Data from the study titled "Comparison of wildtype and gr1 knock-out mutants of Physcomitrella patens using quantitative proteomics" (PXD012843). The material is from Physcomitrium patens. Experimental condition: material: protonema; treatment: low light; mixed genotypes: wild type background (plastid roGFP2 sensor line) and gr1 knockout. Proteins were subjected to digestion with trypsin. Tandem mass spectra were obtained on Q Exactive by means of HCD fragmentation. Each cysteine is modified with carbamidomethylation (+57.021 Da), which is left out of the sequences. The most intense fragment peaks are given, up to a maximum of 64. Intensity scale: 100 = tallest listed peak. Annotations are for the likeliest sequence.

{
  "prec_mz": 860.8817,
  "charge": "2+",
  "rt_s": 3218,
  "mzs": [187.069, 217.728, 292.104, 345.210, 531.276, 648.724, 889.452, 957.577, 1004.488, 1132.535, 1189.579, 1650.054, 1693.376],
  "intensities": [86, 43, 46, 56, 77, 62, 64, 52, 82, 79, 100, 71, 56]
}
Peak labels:
ion	m/z
y(3)+	345.21
y(5)+	531.28
y(9)+	889.45
y(10)+	1004.49
y(11)+	1132.54
y(12)+	1189.58
internal GE	187.07
Proposed peptides:
1) ESGEEGQDSTAVGETPK | 0.90
Modified residues: none | Elemental formula: C68H109N19O33 | Monoisotopic mass: 1719.7435 Da | Error: +3.1 ppm | Intensity explained: 62% | Bonds covered: 6 of 16 | Neutral mass: 1719.749 Da | Residues whose order the peaks leave open: E1-E5, S9-V12, G13-E14, T15-K17